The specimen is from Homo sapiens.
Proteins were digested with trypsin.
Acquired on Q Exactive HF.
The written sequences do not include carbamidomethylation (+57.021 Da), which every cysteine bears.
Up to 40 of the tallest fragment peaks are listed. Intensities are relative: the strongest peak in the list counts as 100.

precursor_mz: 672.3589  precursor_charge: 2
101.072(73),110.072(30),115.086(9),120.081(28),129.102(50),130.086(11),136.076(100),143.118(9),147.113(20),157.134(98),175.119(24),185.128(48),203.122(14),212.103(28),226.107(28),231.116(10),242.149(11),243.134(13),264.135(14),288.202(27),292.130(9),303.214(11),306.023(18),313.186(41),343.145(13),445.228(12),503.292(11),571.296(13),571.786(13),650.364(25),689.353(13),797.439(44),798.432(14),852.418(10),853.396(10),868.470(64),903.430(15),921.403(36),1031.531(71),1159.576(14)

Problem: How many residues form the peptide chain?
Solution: 11 residues long.

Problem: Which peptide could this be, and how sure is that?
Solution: ALQYAFFAERK
How sure: secure
Not ruled out: none close

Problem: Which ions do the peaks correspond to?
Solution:
| m/z | ion |
|---|---|
| 101.072 | immonium Q |
| 120.081 | immonium F |
| 129.102 | y1-H2O |
| 130.086 | y1-NH3 |
| 136.076 | immonium Y |
| 147.113 | y1 |
| 157.134 | a2 |
| 185.128 | b2 |
| 242.149 | internal-LQ |
| 264.135 | internal-QY-CO |
| 292.130 | internal-QY |
| 303.214 | y2 |
| 313.186 | b3 |
| 503.292 | y4 |
| 571.296 | y9-H2O²⁺ |
| 571.786 | y9-NH3²⁺ |
| 650.364 | y5 |
| 797.439 | y6 |
| 868.470 | y7 |
| 1031.531 | y8 |
| 1159.576 | y9 |

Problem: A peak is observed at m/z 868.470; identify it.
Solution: It is y7 at m/z 868.470: the last 7 residues (AFFAERK), charge 1+.

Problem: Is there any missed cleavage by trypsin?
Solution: 1, located after R10.